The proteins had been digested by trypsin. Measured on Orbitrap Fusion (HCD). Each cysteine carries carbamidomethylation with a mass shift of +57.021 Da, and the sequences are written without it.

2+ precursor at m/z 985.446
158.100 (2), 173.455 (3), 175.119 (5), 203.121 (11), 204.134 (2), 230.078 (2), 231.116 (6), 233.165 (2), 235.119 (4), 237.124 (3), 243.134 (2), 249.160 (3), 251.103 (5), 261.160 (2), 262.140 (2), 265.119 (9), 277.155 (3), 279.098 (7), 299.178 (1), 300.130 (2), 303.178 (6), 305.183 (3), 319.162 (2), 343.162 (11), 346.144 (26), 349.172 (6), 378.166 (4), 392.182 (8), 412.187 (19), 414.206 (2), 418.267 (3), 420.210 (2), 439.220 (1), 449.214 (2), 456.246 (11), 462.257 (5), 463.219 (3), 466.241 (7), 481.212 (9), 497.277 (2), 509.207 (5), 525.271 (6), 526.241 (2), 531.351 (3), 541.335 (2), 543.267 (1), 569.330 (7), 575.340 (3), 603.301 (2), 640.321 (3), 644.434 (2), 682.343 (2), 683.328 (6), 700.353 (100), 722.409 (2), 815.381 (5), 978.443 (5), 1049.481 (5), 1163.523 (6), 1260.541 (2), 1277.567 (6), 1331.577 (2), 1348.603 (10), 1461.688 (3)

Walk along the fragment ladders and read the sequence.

The neutral mass is 1968.877 Da for the 2+ precursor at m/z 985.446.

y ladder, starting at 19.018 for water plus a proton, read from the C-terminus:
y1 175.119: +156.101 = R
y ion 303.178: +128.059 = possibly Q, or A + G
y ion 466.241: +163.063 = Y
y ion 603.301: +137.060 = H
y ion 700.353: +97.052 = P
y ion 815.381: +115.028 = D
y ion 978.443: +163.062 = Y
y ion 1049.481: +71.038 = A
y ion 1163.523: +114.042 = N
y ion 1277.567: +114.044 = N
y ion 1348.603: +71.036 = A
y ion 1461.688: +113.085 = L/I
Last y ion to whole peptide (MH+): 508.20 = an open gap

b ladder, starting at 1.007 for a proton, read from the N-terminus:
b2 231.116: +230.109 = possibly E + T, or M + V
b3 346.144: +115.028 = D
b4 509.207: +163.063 = Y

These steps get as far as (230.109 Da)DYLANNAYDPHY(128.059 Da)R, leaving the gaps open. Leu and Ile weigh the same, so both are written L.

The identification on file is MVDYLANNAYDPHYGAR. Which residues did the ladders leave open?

230.109 Da is MV, whose residues add up to 230.109.
128.059 Da is GA, whose residues add up to 128.059.
Its calculated mass is 1968.879 Da, and the precursor gives 1968.877.

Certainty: near certain
Matched peaks:
* 175.119 = y1
* 203.121 = a2
* 231.116 = b2
* 235.119 = internal PH
* 249.160 = internal YL-CO
* 251.103 = internal DY-CO
* 277.155 = internal YL
* 279.098 = internal DY
* 300.130 = internal ANN
* 303.178 = y3
* 346.144 = b3
* 378.166 = internal VDY
* 392.182 = internal DYL
* 449.214 = y4-NH3
* 463.219 = internal DYLA
* 466.241 = y4
* 481.212 = y8-NH3++
* 509.207 = b4
* 526.241 = internal PHYGA
* 603.301 = y5
* 683.328 = y6-NH3
* 700.353 = y6
* 815.381 = y7
* 978.443 = y8
* 1049.481 = y9
* 1163.523 = y10
* 1260.541 = y11-NH3
* 1277.567 = y11
* 1331.577 = y12-NH3
* 1348.603 = y12
* 1461.688 = y13